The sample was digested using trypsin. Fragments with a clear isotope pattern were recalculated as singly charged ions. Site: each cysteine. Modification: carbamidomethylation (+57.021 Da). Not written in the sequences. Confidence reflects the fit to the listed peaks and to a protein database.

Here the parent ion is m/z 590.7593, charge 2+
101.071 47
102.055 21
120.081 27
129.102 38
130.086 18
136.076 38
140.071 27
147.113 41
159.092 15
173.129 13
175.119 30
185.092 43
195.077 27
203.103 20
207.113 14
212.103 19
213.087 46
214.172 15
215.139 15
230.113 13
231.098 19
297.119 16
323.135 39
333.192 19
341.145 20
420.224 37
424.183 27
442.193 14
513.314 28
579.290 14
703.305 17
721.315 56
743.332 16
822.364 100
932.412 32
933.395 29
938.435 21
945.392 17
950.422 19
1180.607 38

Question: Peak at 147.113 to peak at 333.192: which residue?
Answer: Gap: 186.079 | Match: tryptophan (W) | Residue mass: 186.079

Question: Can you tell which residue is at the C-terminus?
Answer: Residue: lysine (K).

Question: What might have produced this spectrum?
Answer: ETQTEGDSWK (99%)

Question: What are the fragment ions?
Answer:
Imm-Q	101.07
a1	102.06
y1-H2O	129.10
y1-NH3	130.09
y1	147.11
Imm-W	159.09
a2	203.10
int TQ-H2O	212.10
b2-H2O	213.09
int TQ	230.11
b2	231.10
y2	333.19
b3-H2O	341.15
y3	420.22
b4-H2O	442.19
y6-H2O	703.31
y6	721.32
y7	822.36
y8-H2O	932.41
y8-NH3	933.40
y8	950.42

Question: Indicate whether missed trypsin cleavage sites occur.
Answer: None present.

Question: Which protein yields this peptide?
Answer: Nucleolar and coiled-body phosphoprotein 1 (LOC104210131, A0A1U7V4T4, Nicotiana sylvestris), residues 82 to 91.